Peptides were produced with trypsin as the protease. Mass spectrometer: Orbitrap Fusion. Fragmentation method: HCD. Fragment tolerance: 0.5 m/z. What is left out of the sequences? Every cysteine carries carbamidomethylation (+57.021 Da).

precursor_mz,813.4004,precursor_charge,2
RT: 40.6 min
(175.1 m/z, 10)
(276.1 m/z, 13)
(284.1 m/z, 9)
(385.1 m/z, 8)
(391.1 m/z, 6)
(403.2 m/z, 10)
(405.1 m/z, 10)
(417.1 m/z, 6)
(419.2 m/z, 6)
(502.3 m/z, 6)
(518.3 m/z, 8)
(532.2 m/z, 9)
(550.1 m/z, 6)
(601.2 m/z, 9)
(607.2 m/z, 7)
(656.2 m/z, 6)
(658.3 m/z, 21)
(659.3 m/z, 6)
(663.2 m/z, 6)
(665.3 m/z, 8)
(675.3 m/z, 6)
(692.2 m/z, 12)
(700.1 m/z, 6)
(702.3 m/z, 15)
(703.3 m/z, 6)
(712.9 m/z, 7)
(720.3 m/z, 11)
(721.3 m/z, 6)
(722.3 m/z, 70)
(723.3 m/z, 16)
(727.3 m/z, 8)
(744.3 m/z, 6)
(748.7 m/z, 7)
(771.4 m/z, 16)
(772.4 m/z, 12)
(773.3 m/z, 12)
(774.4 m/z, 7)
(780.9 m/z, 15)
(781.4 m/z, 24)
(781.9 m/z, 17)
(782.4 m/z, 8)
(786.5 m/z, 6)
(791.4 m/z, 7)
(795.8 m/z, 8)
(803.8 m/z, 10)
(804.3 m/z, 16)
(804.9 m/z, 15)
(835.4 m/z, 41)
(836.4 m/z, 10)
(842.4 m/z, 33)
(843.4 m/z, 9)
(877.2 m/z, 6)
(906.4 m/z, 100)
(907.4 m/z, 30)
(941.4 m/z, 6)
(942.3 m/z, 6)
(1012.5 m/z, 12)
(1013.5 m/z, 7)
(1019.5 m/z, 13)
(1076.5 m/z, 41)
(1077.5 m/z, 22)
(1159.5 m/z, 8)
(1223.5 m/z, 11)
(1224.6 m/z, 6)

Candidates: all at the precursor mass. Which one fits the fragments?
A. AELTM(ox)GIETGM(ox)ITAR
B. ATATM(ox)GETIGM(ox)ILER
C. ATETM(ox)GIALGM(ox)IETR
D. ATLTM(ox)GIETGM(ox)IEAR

Candidate C. Matched b and y ion counts: 3 for A, 5 for B, 18 for C and 4 for D.

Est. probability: 99%
Marked peaks: y1 at 175.1, y2 at 276.1, y3 at 405.1, y4 at 518.3, y5 at 665.3, y6 at 722.3, y7 at 835.4, y8 at 906.4, y9 at 1019.5, y10 at 1076.5, y11 at 1223.5, y13²⁺ at 727.3, b4 at 403.2, b5 at 550.1, b6 at 607.2, b7 at 720.3, b8 at 791.4, b3-H2O at 284.1, b4-H2O at 385.1, b5-H2O at 532.2, b7-H2O at 702.3, b8-H2O at 773.3, parent-H2O²⁺ at 804.3, b7-H2O 13C at 703.3, b7 13C at 721.3, y6 13C at 723.3, b8-H2O 13C at 774.4, y7 13C at 836.4, y8 13C at 907.4, y10 13C at 1077.5, y11 13C at 1224.6